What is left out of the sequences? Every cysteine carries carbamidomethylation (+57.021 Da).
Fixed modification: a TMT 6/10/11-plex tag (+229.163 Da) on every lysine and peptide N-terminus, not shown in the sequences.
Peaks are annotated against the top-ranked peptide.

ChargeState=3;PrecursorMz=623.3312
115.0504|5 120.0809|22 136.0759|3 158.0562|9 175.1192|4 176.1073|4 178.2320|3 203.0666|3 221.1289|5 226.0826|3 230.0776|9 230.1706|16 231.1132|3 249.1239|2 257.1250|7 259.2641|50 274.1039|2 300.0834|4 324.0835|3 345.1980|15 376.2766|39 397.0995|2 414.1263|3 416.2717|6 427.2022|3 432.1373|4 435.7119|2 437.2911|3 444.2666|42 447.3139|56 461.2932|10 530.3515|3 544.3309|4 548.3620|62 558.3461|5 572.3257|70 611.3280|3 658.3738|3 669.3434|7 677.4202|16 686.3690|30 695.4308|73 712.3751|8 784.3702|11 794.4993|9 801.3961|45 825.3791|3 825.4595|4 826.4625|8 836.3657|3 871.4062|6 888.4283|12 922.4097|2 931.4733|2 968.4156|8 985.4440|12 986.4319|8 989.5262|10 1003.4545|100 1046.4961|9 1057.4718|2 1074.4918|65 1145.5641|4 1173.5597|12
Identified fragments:
imm F: 120.0809
DS internal: 203.0666
FT-CO internal: 221.1289
ND internal: 230.0776
whole tag: 230.1706
FT-H2O internal: 231.1132
FT internal: 249.1239
SDA internal: 274.1039
b1: 345.1980
y1: 376.2766
a2: 416.2717
NDSD internal: 432.1373
b2: 444.2666
y2: 447.3139
y3-H2O: 530.3515
a3: 544.3309
y3: 548.3620
b3: 572.3257
a4: 658.3738
b4-NH3: 669.3434
y4-H2O: 677.4202
b4: 686.3690
y4: 695.4308
b5-NH3: 784.3702
y5: 794.4993
b5: 801.3961
b6-NH3: 871.4062
b6: 888.4283
b7-H2O: 985.4440
b7-NH3: 986.4319
b7: 1003.4545
a8: 1046.4961
b8-NH3: 1057.4718
b8: 1074.4918
a9: 1145.5641
b9: 1173.5597
Top candidate: DVQNDSDAVFTAK (0.99)
Chemical formula: C75[13C]8H132N18[15N]2O28; Precursor error: -0.6 ppm; Bonds covered: 12 of 12; Protein match: Sporulation protein YdcC (ydcC, P96619); Position in protein: 130-142; Taxon: Bacillus subtilis; Neutral mass: 1866.972 Da

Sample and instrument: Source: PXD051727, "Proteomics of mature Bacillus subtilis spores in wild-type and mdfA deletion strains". Sample species: Bacillus subtilis PY79. Recorded for this sample: strain: PY79; material: mature spores; extract: high pH reversed-phase peptide fraction; fraction: 2. The protein sample was treated with trypsin for digestion. Acquisition instrument: Orbitrap Fusion.